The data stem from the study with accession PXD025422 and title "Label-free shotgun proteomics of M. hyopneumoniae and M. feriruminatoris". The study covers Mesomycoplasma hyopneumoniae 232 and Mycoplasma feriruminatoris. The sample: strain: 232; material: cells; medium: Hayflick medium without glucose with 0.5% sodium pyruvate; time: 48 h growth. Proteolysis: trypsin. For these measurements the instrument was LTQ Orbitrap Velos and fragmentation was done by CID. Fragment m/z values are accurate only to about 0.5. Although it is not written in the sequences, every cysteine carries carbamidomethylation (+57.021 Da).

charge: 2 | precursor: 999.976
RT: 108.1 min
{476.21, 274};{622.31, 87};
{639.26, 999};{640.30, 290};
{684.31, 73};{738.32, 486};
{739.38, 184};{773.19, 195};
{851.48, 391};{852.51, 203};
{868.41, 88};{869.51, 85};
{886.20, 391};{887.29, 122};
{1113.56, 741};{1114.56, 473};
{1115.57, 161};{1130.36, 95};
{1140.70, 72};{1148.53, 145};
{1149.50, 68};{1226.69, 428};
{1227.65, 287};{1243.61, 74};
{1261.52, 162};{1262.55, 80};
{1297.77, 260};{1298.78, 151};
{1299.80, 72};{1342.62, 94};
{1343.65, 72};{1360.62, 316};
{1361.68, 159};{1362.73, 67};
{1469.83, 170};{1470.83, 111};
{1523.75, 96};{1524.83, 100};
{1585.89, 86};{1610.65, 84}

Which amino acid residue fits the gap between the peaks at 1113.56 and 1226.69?
The gap is 113.13, which matches leucine or isoleucine (L/I), residue mass 113.08.

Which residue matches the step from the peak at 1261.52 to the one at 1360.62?
gap=99.10; residue=valine (V); residue mass=99.07

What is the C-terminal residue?
Lysine, K.

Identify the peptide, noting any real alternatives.
LDWDGDALDFLVYSNQK
P(correct): 0.99
Close rivals: -

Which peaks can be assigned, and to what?
476.21 = y4+ | 639.26 = y5+ | 738.32 = y6+ | 851.48 = y7+ | 1113.56 = y9+ | 1226.69 = y10+ | 1297.77 = y11+ | 1469.83 = y13+ | 886.20 = y15++ | 773.19 = b7+ | 1148.53 = b10+ | 1261.52 = b11+ | 1360.62 = b12+ | 1523.75 = b13+ | 1610.65 = b14+ | 622.31 = y5-NH3+ | 684.31 = b6-H2O+ | 868.41 = b8-H2O+ | 1243.61 = b11-H2O+ | 1342.62 = b12-H2O+ | 640.30 = y5+ M+1 | 739.38 = y6+ M+1 | 852.51 = y7+ M+1 | 1114.56 = y9+ M+1 | 1149.50 = b10+ M+1 | 1227.65 = y10+ M+1 | 1262.55 = b11+ M+1 | 1298.78 = y11+ M+1 | 1361.68 = b12+ M+1 | 1470.83 = y13+ M+1 | 1524.83 = b13+ M+1